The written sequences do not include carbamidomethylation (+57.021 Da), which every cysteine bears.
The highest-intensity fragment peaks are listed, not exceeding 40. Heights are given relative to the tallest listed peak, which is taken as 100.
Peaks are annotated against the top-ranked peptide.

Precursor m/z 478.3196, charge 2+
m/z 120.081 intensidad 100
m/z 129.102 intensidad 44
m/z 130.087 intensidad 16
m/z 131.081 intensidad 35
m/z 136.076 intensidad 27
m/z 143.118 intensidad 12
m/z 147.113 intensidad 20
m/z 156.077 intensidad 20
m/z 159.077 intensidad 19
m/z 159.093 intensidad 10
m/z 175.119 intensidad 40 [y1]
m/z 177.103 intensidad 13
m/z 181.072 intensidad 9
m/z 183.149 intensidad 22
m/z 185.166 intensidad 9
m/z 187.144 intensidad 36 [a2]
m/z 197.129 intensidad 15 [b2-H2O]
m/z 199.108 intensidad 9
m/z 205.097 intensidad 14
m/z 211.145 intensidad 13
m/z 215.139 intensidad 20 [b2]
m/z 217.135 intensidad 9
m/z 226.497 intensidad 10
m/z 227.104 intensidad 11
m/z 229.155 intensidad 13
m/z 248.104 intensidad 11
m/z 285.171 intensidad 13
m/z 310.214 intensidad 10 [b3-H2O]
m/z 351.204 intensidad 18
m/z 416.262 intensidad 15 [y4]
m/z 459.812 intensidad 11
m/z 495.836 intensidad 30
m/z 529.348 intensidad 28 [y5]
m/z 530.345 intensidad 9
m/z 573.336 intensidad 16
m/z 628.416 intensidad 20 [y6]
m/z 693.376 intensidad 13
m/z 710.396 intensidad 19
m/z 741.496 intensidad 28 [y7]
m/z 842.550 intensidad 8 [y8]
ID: LTLVLAGIR (99%)
Explained intensity: 28% | Cleavages seen: 6 of 8 | Order taken from the database: A6-I8

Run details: The sample comes from Sporothrix sp. Extracellular vesicles were isolated from two sporotrichosis agents, Sporothrix brasiliensis and Sporothrix schenckii, grown on solid medium, and their protein cargo was characterised by label-free proteomics to find shared and species-specific components. Three biological replicates per species were run, mostly in technical duplicate. Protease: trypsin. Acquisition: HCD on Orbitrap Exploris 480.